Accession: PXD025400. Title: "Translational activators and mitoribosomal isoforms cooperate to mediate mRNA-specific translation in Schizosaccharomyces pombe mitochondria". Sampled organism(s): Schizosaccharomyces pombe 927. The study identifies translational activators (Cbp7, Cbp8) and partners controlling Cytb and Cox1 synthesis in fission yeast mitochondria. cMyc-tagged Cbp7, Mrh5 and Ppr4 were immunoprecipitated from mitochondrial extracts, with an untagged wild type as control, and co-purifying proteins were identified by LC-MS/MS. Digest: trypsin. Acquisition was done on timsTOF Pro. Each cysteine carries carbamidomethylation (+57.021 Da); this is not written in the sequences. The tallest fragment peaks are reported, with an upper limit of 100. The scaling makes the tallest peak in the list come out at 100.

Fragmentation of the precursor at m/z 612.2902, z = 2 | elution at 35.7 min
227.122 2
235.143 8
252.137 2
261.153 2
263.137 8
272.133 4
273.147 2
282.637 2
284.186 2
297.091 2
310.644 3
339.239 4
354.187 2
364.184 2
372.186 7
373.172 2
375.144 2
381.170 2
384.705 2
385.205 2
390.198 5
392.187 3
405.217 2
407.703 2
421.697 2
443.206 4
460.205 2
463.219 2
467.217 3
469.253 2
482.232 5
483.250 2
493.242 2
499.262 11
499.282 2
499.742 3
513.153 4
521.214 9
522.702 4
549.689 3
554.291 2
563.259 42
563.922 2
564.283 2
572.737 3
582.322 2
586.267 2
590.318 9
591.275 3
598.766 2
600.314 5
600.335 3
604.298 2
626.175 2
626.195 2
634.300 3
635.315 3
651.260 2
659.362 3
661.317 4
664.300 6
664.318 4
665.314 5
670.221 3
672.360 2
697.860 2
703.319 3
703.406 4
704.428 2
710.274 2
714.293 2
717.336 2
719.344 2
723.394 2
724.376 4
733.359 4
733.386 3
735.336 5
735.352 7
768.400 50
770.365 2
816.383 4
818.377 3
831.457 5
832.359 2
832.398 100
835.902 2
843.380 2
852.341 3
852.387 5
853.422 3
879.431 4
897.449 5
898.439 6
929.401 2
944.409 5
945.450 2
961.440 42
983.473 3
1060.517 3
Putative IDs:
* YVEPATPM(ox)SGR	99%
Formula: C52H82N14O18S
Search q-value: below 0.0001
Protein match: SRP-independent targeting protein 3 homolog (pho88, O42940)
Taxon: Schizosaccharomyces pombe
Fragment ions:
y5 563.259
y6 664.300
y7 735.352
y8 832.398
y9 961.440
y10 1060.517
b2 263.137
b3 392.187
b6 661.317
y5-CH4SO 499.262
y6-CH4SO 600.314
y7-H2O 717.336
y8-CH4SO 768.400
y8-H2O^2+ 407.703
y9-NH3 944.409
a2 235.143
a3 364.184